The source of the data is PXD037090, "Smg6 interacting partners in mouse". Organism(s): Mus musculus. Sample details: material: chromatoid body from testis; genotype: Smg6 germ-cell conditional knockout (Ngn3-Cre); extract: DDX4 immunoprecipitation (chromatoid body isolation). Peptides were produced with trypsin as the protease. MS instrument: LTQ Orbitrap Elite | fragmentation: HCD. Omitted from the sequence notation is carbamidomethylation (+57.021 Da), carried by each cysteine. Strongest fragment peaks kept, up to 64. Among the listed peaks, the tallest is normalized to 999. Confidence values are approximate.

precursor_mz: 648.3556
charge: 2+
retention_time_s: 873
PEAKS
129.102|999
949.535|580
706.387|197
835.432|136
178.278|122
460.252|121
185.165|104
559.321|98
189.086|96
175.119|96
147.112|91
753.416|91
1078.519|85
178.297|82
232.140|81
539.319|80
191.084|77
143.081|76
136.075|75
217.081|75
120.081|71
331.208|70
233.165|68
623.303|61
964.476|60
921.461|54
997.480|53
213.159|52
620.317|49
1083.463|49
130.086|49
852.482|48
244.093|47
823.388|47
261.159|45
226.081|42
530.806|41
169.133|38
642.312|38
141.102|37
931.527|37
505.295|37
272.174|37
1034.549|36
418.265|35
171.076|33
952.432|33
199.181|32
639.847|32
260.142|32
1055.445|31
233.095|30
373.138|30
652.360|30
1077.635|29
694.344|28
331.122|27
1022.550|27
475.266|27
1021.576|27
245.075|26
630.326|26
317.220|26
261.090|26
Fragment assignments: 147.112 -> y1 +K; 317.220 -> y3 +GI; 418.265 -> y4 +T; 505.295 -> y5 +S; 652.360 -> y6 +F; 753.416 -> y7 +T; 852.482 -> y8 +V; 949.535 -> y9 +P; 475.266 -> y9(2+); 1077.635 -> y10 +K; 539.319 -> y10(2+); 129.102 -> y1-H2O; 130.086 -> y1-NH3; 931.527 -> y9-H2O; 530.806 -> y10-NH3(2+); 191.084 -> a2; 639.847 -> parent-NH3(2+); 120.081 -> imm F
Leading candidate: SMKPVTFSTGIK
Posterior probability: 0.99
Close rivals: nothing close
Molecular formula: C58H98N14O17S
Calculated monoisotopic mass: 1294.6955 Da
Error: +0.9 ppm
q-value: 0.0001
Protein match: CDK-activating kinase assembly factor MAT1 (Mnat1, P51949)
Probable co-eluting peptide: SENEEFVEVGR, charge 2, m/z 647.80; its peaks: 175.119 -> y1; 217.081 -> b2; 232.140 -> y2; 331.122 -> b3; 331.208 -> y3; 460.252 -> y4; 559.321 -> y5; 706.387 -> y6; 835.432 -> y7; 964.476 -> y8; 1078.519 -> y9